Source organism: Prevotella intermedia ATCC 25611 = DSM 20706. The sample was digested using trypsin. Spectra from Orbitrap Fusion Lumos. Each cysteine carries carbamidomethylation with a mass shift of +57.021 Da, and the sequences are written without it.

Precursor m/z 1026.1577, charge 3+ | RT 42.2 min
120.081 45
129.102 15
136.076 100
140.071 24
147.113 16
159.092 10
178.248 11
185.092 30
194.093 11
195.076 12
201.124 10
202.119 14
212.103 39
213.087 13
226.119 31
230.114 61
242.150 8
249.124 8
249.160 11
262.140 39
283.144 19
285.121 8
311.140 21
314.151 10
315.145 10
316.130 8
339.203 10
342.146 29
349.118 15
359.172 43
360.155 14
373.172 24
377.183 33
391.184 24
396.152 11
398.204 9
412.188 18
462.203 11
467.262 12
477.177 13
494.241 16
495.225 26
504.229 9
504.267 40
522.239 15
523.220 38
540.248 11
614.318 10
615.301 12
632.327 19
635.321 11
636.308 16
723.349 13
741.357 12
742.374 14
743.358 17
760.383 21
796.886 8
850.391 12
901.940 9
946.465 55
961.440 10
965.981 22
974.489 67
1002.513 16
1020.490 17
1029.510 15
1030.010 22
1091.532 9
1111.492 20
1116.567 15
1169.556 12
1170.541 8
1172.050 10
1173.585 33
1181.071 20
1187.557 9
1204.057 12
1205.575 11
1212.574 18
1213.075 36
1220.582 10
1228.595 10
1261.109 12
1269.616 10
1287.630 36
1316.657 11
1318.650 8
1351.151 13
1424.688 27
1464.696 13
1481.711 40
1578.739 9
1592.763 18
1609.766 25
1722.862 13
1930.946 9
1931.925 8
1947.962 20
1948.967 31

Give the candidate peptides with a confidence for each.
QTFYLSNM[Oxidation]QPQIQGHNGGIWQQLEDK [99%]

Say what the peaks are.
ion	m/z
Imm-F	120.081
y_1-H2O	129.102
Imm-Y	136.076
y_1	147.113
Imm-W	159.092
internal-LS	201.124
a_2	202.119
b_2-H2O	212.103
b_2-NH3	213.087
internal-QP	226.119
b_2	230.114
internal-QI	242.150
internal-TF	249.124
y_2	262.140
internal-FY-CO	283.144
internal-FY	311.140
internal-WQ	315.145
internal-PQI	339.203
internal-SNM[Oxidation]	349.118
b_3-H2O	359.172
b_3-NH3	360.155
y_3-H2O	373.172
b_3	377.183
y_3	391.184
internal-TFY	412.188
internal-LSNM[Oxidation]	462.203
internal-QPQI	467.262
internal-SNM[Oxidation]Q	477.177
y_4	504.267
b_4-H2O	522.239
b_4-NH3	523.220
b_4	540.248
y_5-H2O	614.318
y_5-NH3	615.301
y_5	632.327
b_5-H2O	635.321
b_5-NH3	636.308
y_13 2+	741.357
y_6-H2O	742.374
y_6-NH3	743.358
y_6	760.383
y_14-NH3 2+	796.886
y_7	946.465
y_17-NH3 2+	965.981
y_17 2+	974.489
parent-NH3 3+	1020.490
y_18-H2O 2+	1029.510
y_18-NH3 2+	1030.010
b_9-H2O	1111.492
y_9	1116.567
y_10	1173.585
y_21-NH3 2+	1204.057
y_21 2+	1212.574
y_21 2+ M+1	1213.075
y_11-H2O	1269.616
y_11	1287.630
y_12	1424.688
y_13-NH3	1464.696
y_13	1481.711
b_13-NH3	1578.739
y_14-NH3	1592.763
y_14	1609.766
y_15	1722.862
y_17-NH3	1930.946
y_17	1947.962
y_17 M+1	1948.967

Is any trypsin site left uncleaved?
Missed sites: 0.

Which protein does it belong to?
Nuclease (nucD, A0A140JTF3), residues 214 to 239 (other genes whose proteins hold it: 2).

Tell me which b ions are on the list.
b2, b3 and b4.

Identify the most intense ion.
The peak at m/z 136.076 is assigned to Imm-Y, which represents the immonium ion of tyrosine.